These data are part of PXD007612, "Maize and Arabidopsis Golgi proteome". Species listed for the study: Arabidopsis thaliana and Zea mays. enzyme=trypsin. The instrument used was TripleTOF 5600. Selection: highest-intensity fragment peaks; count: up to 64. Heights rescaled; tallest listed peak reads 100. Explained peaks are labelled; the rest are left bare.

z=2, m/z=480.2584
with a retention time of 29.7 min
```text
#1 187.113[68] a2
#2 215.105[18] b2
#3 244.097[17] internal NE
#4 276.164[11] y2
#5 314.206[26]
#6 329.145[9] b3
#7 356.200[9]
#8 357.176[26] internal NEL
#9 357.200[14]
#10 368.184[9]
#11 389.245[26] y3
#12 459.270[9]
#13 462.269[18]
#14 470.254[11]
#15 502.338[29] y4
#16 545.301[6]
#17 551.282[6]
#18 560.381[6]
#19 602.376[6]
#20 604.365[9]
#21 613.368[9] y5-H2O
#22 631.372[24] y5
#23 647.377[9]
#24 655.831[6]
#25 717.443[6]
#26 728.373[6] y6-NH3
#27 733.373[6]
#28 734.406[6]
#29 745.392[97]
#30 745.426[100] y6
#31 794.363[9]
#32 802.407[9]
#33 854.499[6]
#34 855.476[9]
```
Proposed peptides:
1) DVNELLEK | 99%
Formula: C41H70N10O16; Calculated mass: 958.4971 Da; Explained intensity: 54%; Backbone bonds with an ion: 5 of 7; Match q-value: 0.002; Measured neutral mass: 958.502 Da; Order not shown by the fragments: D1-V2, E7-K8